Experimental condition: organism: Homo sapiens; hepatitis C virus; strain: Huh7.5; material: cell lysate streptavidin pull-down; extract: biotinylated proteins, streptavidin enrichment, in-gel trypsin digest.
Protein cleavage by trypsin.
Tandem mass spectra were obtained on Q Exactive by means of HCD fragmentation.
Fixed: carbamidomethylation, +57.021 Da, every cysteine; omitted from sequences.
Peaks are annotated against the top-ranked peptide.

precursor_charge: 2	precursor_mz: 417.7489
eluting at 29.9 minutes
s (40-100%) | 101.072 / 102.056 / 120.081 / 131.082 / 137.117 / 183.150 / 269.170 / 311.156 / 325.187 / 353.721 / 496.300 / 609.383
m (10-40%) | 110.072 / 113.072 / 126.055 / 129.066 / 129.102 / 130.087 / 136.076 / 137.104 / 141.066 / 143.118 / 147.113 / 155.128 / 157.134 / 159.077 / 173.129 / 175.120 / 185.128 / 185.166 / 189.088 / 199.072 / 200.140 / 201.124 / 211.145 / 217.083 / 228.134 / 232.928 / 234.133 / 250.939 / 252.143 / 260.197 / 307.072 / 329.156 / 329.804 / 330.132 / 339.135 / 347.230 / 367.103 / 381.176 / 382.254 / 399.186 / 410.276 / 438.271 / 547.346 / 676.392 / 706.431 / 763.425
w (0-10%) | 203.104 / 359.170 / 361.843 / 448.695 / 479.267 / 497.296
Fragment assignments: y1 = 155.128; y2 = 269.170; y3 = 382.254; y4 = 496.300; y5 = 609.383; y6 = 706.431; y6(2+) = 353.721; b2 = 129.066; y1-18 = 137.117; y2-17 = 252.143; y4-17 = 479.267; a2 = 101.072; PLN internal = 325.187; PLNI internal = 438.271
Possible identities:
* GAPLNINK(+8) (highly likely, 90%)
Elemental formula: C30[13C]6H63N9[15N]2O11 | Calculated monoisotopic mass: 833.4851 Da | Error: -2.2 ppm | Share of listed intensity explained: 32% | Backbone bonds with an ion: 6 of 7 | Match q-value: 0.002 | Observed mass: 833.483 Da